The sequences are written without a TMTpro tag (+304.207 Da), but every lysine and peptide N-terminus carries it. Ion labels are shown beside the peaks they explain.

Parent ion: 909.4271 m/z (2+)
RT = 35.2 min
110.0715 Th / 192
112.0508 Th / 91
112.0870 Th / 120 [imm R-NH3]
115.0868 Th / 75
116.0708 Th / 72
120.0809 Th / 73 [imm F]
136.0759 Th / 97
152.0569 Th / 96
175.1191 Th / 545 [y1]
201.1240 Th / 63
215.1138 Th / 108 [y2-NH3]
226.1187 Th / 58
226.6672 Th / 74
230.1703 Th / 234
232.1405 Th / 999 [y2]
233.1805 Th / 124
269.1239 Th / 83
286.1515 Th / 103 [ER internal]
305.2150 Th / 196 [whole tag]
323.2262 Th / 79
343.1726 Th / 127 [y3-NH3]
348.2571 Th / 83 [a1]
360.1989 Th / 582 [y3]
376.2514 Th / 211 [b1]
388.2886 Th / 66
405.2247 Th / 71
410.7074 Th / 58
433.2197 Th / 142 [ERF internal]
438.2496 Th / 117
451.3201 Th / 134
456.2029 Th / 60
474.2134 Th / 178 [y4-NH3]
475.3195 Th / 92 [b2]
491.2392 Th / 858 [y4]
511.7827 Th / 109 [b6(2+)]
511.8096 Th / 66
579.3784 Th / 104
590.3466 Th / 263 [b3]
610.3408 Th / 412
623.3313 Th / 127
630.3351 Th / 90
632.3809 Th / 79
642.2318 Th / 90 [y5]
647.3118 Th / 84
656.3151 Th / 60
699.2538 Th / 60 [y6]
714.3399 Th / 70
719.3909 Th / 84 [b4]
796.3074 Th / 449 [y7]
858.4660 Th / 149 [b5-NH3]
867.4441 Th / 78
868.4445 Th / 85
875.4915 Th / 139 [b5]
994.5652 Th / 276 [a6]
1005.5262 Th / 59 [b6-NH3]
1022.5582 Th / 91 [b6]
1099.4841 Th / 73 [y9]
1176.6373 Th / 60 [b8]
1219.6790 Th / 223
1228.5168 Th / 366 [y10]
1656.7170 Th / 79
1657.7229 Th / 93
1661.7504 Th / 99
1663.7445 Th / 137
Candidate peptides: {"AVDERFPGC(triox)MQGR": "90%"}
Modified residues: trioxidation on C9
Monoisotopic mass: 1816.8521 Da
Precursor error: -6.8 ppm
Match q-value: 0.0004
Taxon: Homo sapiens

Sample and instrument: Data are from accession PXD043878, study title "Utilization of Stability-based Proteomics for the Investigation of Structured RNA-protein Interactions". Sample: Homo sapiens. Experimental condition: strain: LNCaP; material: nuclear lysate. For digestion, trypsin was used. The instrument in this experiment was Orbitrap Exploris 480; ions were fragmented by HCD.